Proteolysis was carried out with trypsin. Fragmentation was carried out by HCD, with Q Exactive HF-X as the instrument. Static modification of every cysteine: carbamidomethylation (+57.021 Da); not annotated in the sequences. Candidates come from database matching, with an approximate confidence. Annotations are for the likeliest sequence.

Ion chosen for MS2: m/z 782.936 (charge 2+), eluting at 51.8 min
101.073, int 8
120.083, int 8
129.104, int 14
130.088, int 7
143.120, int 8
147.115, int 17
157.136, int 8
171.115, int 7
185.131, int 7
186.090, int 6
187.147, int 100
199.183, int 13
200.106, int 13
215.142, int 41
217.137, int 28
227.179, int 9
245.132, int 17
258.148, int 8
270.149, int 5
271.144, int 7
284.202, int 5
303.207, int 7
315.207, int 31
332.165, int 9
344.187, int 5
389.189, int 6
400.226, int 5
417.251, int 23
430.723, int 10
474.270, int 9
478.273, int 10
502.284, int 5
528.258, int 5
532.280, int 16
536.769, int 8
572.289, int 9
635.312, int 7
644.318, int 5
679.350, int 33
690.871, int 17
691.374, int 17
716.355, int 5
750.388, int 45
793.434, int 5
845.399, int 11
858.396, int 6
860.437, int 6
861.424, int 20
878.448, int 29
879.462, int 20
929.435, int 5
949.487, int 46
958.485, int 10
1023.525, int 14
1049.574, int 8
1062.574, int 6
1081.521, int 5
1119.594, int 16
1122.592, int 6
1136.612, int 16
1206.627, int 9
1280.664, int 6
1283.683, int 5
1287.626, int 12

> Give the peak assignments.
  120.08 imm(F)
  129.10 y1-H2O
  130.09 y1-NH3
  147.12 y1
  157.14 a2
  185.13 b2
  315.21 y3
  478.27 y4
  690.87 y13++
  691.37 y13++ 13C
  879.46 y8
  1049.57 y10
  1119.59 y11-NH3
  1136.61 y11
  1283.68 y12

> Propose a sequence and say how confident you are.
LAPFSGISTNVYPAK
Posterior probability: 99%
Other possibilities: none found

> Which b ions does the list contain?
b2.

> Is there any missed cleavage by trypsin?
Zero.

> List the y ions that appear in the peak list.
y1, y3, y4, y8, y10, y11, y12 and y13.